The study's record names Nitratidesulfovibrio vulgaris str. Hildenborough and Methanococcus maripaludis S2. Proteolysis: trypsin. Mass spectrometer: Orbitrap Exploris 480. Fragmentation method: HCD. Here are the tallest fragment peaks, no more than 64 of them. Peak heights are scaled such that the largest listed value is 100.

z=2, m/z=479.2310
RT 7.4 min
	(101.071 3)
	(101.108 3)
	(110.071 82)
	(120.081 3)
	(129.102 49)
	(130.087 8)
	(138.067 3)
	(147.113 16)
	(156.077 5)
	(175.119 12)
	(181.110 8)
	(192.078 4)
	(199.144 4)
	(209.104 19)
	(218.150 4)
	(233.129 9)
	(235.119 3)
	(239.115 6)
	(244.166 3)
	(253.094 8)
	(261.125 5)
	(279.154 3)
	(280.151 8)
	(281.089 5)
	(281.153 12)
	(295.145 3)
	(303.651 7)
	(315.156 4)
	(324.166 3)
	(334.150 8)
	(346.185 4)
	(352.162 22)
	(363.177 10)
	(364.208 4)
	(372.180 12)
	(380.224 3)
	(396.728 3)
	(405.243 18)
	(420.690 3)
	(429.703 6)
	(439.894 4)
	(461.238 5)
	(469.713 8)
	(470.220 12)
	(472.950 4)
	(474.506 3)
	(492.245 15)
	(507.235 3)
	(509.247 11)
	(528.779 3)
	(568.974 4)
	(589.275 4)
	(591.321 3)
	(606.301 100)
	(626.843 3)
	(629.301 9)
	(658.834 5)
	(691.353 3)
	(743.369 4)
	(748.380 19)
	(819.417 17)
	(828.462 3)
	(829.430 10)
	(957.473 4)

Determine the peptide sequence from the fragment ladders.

The precursor at m/z 479.2310, charge 2+, has a neutral mass of 956.447 Da.

y ions read from the C-terminal end; the starting point is water plus a proton (19.018):
y1 175.119: +156.101 = R
y(n) 346.185: +171.066 = possibly G + N (order not shown)
y(n) 509.247: +163.062 = Y
y(n) 606.301: +97.054 = P
y(n) 743.369: +137.068 = H
Intact peptide (MH+) less the final y ion: 214.09 = possibly D + V (order not shown)

Reading, N- to C-terminus: <214.09>HPY<171.066>R (unresolved stretches are given as masses).

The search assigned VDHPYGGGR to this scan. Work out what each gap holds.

VD accounts for the 214.09 gap (calc. 214.095).
GGG accounts for the 171.066 gap (calc. 171.064).
Whole peptide: calculated 956.446 Da, measured 956.447.

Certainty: confident
Peak labels:
* 110.071 = immonium H
* 175.119 = y1
* 233.129 = internal PY-CO
* 235.119 = internal HP
* 253.094 = internal DH
* 261.125 = internal PY
* 295.145 = y6-NH3++
* 303.651 = y6++
* 324.166 = a3
* 334.150 = b3-H2O
* 346.185 = y4
* 352.162 = b3
* 372.180 = y7++
* 420.690 = y8-H2O++
* 429.703 = y8++
* 470.220 = parent-H2O++
* 509.247 = y5
* 589.275 = y6-NH3
* 606.301 = y6
* 743.369 = y7